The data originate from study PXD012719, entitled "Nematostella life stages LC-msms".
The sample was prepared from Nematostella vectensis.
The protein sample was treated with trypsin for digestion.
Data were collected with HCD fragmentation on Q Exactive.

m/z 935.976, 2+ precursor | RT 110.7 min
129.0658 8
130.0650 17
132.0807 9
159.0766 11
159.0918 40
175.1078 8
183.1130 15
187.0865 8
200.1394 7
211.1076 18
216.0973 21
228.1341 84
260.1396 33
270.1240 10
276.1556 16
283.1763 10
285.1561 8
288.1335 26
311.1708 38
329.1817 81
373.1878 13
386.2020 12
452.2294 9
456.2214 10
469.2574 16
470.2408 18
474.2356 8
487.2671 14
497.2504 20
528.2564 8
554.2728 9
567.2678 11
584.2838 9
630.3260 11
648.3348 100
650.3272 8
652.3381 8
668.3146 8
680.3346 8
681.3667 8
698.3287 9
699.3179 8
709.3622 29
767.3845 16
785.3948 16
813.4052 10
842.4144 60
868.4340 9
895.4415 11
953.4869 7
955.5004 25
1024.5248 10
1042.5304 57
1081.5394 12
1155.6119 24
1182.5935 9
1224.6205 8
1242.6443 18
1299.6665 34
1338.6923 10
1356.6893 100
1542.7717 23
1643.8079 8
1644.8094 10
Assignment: LNTWGGSLSIGHPFGATGV - 99%
Elemental formula: C85H127N23O25
Theoretical neutral mass: 1869.9373 Da
Explained intensity: 78%
Bond coverage: 13 of 18
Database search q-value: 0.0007
Peptide ends: one end was not made by the enzyme
Order taken from the database: L1-N2, P13-A16, G18-V19
Marked peaks: y2 +GV 175.11 | y3 +T 276.16 | y7 648.33 | y8 +H 785.39 | y9 +G 842.41 | y10 +I 955.50 | y11 +S 1042.53 | y12 +L 1155.61 | y13 +S 1242.64 | y14 +G 1299.67 | y15 +G 1356.69 | y16 +W 1542.77 | y17 +T 1643.81 | b2 +LN 228.13 | b3 +T 329.18 | y5-H2O 386.20 | y7-H2O 630.33 | y8-H2O 767.38 | y11-H2O 1024.52 | y15-H2O 1338.69 | y17-H2O++ 813.41 | b2-NH3 211.11 | b3-H2O 311.17 | b4-H2O 497.25 | b5-H2O 554.27 | b7-H2O 698.33 | b18-H2O++ 868.43 | a2 200.14 | int(GA) 129.07 | int(TG) 159.08 | int(NT) 216.10 | int(TW-CO) 260.14 | int(TW-H2O) 270.12 | int(TW) 288.13 | int(PFGA) 373.19 | int(PFGAT) 474.24 | imm. W 159.09 | y17 M+1 1644.81